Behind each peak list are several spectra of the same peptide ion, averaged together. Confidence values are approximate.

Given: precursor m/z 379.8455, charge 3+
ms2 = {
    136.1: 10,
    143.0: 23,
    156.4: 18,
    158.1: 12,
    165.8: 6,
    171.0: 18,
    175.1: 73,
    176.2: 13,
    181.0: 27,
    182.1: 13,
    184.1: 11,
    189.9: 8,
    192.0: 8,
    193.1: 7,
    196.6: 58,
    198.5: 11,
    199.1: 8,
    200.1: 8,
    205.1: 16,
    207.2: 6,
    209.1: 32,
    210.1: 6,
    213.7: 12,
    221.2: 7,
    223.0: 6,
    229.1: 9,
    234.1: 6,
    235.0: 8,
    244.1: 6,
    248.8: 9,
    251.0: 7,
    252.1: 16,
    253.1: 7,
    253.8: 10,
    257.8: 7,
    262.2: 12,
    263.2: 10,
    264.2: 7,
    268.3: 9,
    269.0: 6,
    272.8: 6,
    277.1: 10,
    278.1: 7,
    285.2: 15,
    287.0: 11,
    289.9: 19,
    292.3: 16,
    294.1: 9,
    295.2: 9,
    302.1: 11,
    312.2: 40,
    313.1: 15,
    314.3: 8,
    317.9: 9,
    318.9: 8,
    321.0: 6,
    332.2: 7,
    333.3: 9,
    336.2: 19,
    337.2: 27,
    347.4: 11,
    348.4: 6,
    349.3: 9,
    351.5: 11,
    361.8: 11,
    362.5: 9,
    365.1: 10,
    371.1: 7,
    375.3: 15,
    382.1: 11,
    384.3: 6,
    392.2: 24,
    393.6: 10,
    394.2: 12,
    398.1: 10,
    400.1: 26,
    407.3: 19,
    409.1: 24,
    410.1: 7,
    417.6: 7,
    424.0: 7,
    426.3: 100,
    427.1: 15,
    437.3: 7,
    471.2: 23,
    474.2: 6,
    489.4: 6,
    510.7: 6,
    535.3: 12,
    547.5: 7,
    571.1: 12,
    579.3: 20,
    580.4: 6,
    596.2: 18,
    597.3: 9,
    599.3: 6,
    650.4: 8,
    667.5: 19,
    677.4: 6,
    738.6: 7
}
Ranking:
1. DM[+15.9949]HAAGINHR, 0.99
Modified residues: oxidation on M2
Theoretical neutral mass: 1136.5145 Da
Cleavages seen: 7 of 9
Explained peaks:
y1: 175.1
y2: 312.2
y3: 426.3
y5: 596.2
y6: 667.5
b3: 400.1
b4: 471.2
b6: 599.3
a2: 235.0
y3 isotope: 427.1
y5 isotope: 597.3

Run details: The sample was sourced from Escherichia coli. Method used for fragmentation: HCD. The fragment scans are low resolution (about ±0.5 m/z).